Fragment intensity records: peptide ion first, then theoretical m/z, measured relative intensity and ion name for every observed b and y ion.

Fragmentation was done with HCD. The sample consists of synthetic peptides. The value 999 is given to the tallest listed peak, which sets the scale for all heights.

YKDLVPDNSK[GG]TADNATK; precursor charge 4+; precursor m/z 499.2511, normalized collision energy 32
- m/z = 147.11; i = 250; label = y1
- m/z = 248.16; i = 220; label = y2
- m/z = 292.17; i = 120; label = b2
- m/z = 310.18; i = 30; label = b5++
- m/z = 319.20; i = 110; label = y3
- m/z = 360.68; i = 20; label = y7++
- m/z = 407.19; i = 250; label = b3
- m/z = 416.22; i = 50; label = b7++
- m/z = 433.24; i = 240; label = y4
- m/z = 459.22; i = 50; label = y12+++
- m/z = 481.75; i = 70; label = y8++
- m/z = 516.75; i = 50; label = b9++
- m/z = 520.28; i = 500; label = b4
- m/z = 525.26; i = 80; label = y9++
- m/z = 548.27; i = 360; label = y5
- m/z = 582.29; i = 80; label = y10++
- m/z = 619.30; i = 420; label = y6
- m/z = 639.80; i = 70; label = y11++
- m/z = 688.33; i = 999; label = y12++
- m/z = 720.35; i = 639; label = y7
- m/z = 962.49; i = 70; label = y8
- m/z = 1032.50; i = 30; label = b9
- m/z = 1049.52; i = 100; label = y9
- m/z = 1163.57; i = 40; label = y10
- m/z = 1278.59; i = 60; label = y11

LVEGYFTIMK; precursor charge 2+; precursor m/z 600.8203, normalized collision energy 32
- m/z = 147.11; i = 140; label = y1
- m/z = 213.16; i = 410; label = b2
- m/z = 278.15; i = 140; label = y2
- m/z = 391.24; i = 120; label = y3
- m/z = 492.29; i = 180; label = y4
- m/z = 639.35; i = 140; label = y5
- m/z = 802.42; i = 100; label = y6
- m/z = 859.44; i = 340; label = y7
- m/z = 988.48; i = 999; label = y8
- m/z = 1087.55; i = 110; label = y9

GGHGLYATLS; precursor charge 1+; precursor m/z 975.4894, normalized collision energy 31
- m/z = 252.11; i = 300; label = b3
- m/z = 309.13; i = 699; label = b4
- m/z = 422.21; i = 999; label = b5
- m/z = 585.28; i = 659; label = b6
- m/z = 656.32; i = 470; label = b7
- m/z = 757.36; i = 290; label = b8
- m/z = 870.45; i = 210; label = b9

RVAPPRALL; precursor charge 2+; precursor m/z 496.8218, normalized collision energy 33
- m/z = 132.10; i = 226; label = y1
- m/z = 212.64; i = 48; label = b4++
- m/z = 245.19; i = 274; label = y2
- m/z = 256.18; i = 119; label = b2
- m/z = 261.16; i = 36; label = b5++
- m/z = 316.22; i = 24; label = y3
- m/z = 327.21; i = 583; label = b3
- m/z = 333.72; i = 143; label = y6++
- m/z = 339.21; i = 939; label = b6++
- m/z = 374.73; i = 357; label = b7++
- m/z = 424.27; i = 238; label = b4
- m/z = 431.27; i = 559; label = b8++
- m/z = 472.32; i = 36; label = y4
- m/z = 521.32; i = 71; label = b5
- m/z = 569.38; i = 143; label = y5
- m/z = 666.43; i = 738; label = y6
- m/z = 737.47; i = 999; label = y7
- m/z = 836.54; i = 951; label = y8

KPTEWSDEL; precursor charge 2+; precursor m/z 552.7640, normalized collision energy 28
- m/z = 132.10; i = 529; label = y1
- m/z = 226.15; i = 100; label = b2
- m/z = 261.14; i = 60; label = y2
- m/z = 321.67; i = 10; label = b5++
- m/z = 327.20; i = 40; label = b3
- m/z = 376.17; i = 20; label = y3
- m/z = 422.70; i = 50; label = b7++
- m/z = 456.25; i = 140; label = b4
- m/z = 463.20; i = 20; label = y4
- m/z = 487.22; i = 60; label = b8++
- m/z = 642.32; i = 220; label = b5
- m/z = 649.28; i = 20; label = y5
- m/z = 729.36; i = 200; label = b6
- m/z = 844.38; i = 719; label = b7
- m/z = 973.43; i = 999; label = b8

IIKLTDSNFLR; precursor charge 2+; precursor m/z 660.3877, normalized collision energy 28
- m/z = 175.12; i = 40; label = y1
- m/z = 227.18; i = 110; label = b2
- m/z = 288.20; i = 10; label = y2
- m/z = 355.27; i = 60; label = b3
- m/z = 468.35; i = 160; label = b4
- m/z = 547.30; i = 999; label = y9++
- m/z = 549.31; i = 20; label = y4
- m/z = 569.40; i = 30; label = b5
- m/z = 603.85; i = 160; label = y10++
- m/z = 636.35; i = 150; label = y5
- m/z = 684.43; i = 40; label = b6
- m/z = 751.37; i = 130; label = y6
- m/z = 852.42; i = 509; label = y7
- m/z = 965.51; i = 549; label = y8
- m/z = 1093.60; i = 290; label = y9
- m/z = 1206.68; i = 10; label = y10

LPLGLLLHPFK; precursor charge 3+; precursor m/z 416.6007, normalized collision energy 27
- m/z = 147.11; i = 156; label = y1
- m/z = 211.14; i = 500; label = b2
- m/z = 264.65; i = 125; label = y4++
- m/z = 294.18; i = 125; label = y2
- m/z = 377.73; i = 156; label = y6++
- m/z = 381.25; i = 219; label = b4
- m/z = 391.23; i = 999; label = y3
- m/z = 434.28; i = 156; label = y7++
- m/z = 462.79; i = 718; label = y8++
- m/z = 494.33; i = 250; label = b5
- m/z = 519.33; i = 624; label = y9++
- m/z = 528.29; i = 312; label = y4
- m/z = 567.86; i = 593; label = y10++
- m/z = 607.42; i = 219; label = b6
- m/z = 641.38; i = 343; label = y5
- m/z = 754.46; i = 375; label = y6
- m/z = 867.55; i = 94; label = y7
- m/z = 924.57; i = 500; label = y8
- m/z = 1037.65; i = 125; label = y9

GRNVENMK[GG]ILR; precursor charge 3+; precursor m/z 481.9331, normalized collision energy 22
- m/z = 175.12; i = 290; label = y1
- m/z = 278.65; i = 70; label = b5++
- m/z = 288.20; i = 450; label = y2
- m/z = 322.22; i = 200; label = y4++
- m/z = 328.17; i = 30; label = b3
- m/z = 335.67; i = 80; label = b6++
- m/z = 387.74; i = 400; label = y5++
- m/z = 401.19; i = 40; label = b7++
- m/z = 401.29; i = 999; label = y3
- m/z = 427.24; i = 230; label = b4
- m/z = 444.76; i = 290; label = y6++
- m/z = 522.26; i = 470; label = b8++
- m/z = 556.28; i = 509; label = b5
- m/z = 578.80; i = 150; label = b9++
- m/z = 635.34; i = 150; label = b10++
- m/z = 643.42; i = 629; label = y4
- m/z = 670.33; i = 599; label = b6
- m/z = 693.89; i = 30; label = y10++
- m/z = 774.47; i = 150; label = y5
- m/z = 801.37; i = 270; label = b7
- m/z = 888.51; i = 160; label = y6

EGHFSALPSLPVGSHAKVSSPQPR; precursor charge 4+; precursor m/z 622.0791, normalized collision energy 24
- m/z = 371.68; i = 20; label = b7++
- m/z = 420.21; i = 30; label = b8++
- m/z = 463.72; i = 60; label = b9++
- m/z = 482.93; i = 480; label = y14+++
- m/z = 520.26; i = 30; label = b10++
- m/z = 520.63; i = 30; label = y15+++
- m/z = 581.99; i = 230; label = y17+++
- m/z = 584.32; i = 10; label = y5
- m/z = 597.32; i = 10; label = y11++
- m/z = 618.32; i = 50; label = b12++
- m/z = 625.83; i = 80; label = y12++
- m/z = 629.27; i = 70; label = b6
- m/z = 671.35; i = 20; label = y6
- m/z = 675.37; i = 60; label = y13++
- m/z = 723.89; i = 999; label = y14++
- m/z = 742.35; i = 230; label = b7
- m/z = 770.42; i = 10; label = y7
- m/z = 780.44; i = 40; label = y15++
- m/z = 823.95; i = 50; label = y16++
- m/z = 872.48; i = 80; label = y17++
- m/z = 926.44; i = 80; label = b9
- m/z = 1039.52; i = 60; label = b10

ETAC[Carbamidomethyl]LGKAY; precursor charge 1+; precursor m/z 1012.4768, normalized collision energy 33
- m/z = 231.10; i = 130; label = b2
- m/z = 253.12; i = 60; label = y2
- m/z = 302.13; i = 310; label = b3
- m/z = 381.21; i = 579; label = y3
- m/z = 438.23; i = 829; label = y4
- m/z = 462.17; i = 749; label = b4
- m/z = 551.32; i = 320; label = y5
- m/z = 575.25; i = 210; label = b5
- m/z = 632.27; i = 180; label = b6
- m/z = 711.35; i = 250; label = y6
- m/z = 760.37; i = 200; label = b7
- m/z = 782.39; i = 120; label = y7
- m/z = 831.40; i = 999; label = b8
- m/z = 883.43; i = 70; label = y8

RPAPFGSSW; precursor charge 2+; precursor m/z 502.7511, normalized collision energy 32
- m/z = 205.10; i = 959; label = y1
- m/z = 211.63; i = 40; label = b4++
- m/z = 254.16; i = 200; label = b2
- m/z = 285.16; i = 10; label = b5++
- m/z = 292.13; i = 639; label = y2
- m/z = 313.67; i = 50; label = b6++
- m/z = 325.20; i = 310; label = b3
- m/z = 379.16; i = 20; label = y3
- m/z = 422.25; i = 40; label = b4
- m/z = 436.18; i = 20; label = y4
- m/z = 569.32; i = 230; label = b5
- m/z = 626.34; i = 490; label = b6
- m/z = 680.30; i = 70; label = y6
- m/z = 713.37; i = 649; label = b7
- m/z = 751.34; i = 20; label = y7
- m/z = 800.40; i = 999; label = b8

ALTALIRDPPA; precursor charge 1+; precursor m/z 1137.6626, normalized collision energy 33
- m/z = 185.13; i = 20; label = b2
- m/z = 187.11; i = 40; label = y2
- m/z = 284.16; i = 150; label = y3
- m/z = 286.18; i = 60; label = b3
- m/z = 357.21; i = 150; label = b4
- m/z = 470.30; i = 120; label = b5
- m/z = 583.38; i = 40; label = b6
- m/z = 739.48; i = 110; label = b7
- m/z = 854.51; i = 999; label = b8
- m/z = 1066.63; i = 90; label = y10